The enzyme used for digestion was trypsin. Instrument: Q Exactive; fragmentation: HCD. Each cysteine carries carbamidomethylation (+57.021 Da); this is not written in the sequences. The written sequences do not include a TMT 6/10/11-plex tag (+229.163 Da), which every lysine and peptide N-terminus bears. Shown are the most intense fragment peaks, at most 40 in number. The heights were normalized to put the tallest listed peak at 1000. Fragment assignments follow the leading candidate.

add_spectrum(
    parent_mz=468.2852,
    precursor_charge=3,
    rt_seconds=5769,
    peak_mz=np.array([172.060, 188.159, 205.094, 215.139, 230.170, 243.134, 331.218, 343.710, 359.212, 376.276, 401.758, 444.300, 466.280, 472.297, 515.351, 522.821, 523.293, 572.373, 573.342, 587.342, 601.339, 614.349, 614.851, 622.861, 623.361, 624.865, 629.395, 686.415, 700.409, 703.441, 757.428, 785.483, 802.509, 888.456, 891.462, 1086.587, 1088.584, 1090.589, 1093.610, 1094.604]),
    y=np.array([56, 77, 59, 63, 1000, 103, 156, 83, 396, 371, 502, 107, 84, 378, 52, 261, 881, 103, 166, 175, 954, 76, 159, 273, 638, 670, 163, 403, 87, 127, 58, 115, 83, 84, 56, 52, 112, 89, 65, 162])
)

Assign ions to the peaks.
215.139 (int IE-CO), 230.170 (tag ion), 243.134 (int IE), 331.218 (a1), 343.710 (y5-NH3^2), 359.212 (b1), 376.276 (y1), 401.758 (y6^2), 444.300 (a2), 466.280 (y7^2), 472.297 (b2), 515.351 (y2-NH3), 522.821 (y8^2), 572.373 (y3-NH3), 573.342 (a3), 601.339 (b3), 629.395 (y4-NH3), 686.415 (y5-NH3), 700.409 (b4), 703.441 (y5), 757.428 (b5), 785.483 (y6-NH3), 802.509 (y6)

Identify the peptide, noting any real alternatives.
EIEVGGGRK
Conf.: 99%

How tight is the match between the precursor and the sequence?
The error is -0.6 ppm relative to the theoretical m/z of 468.2855.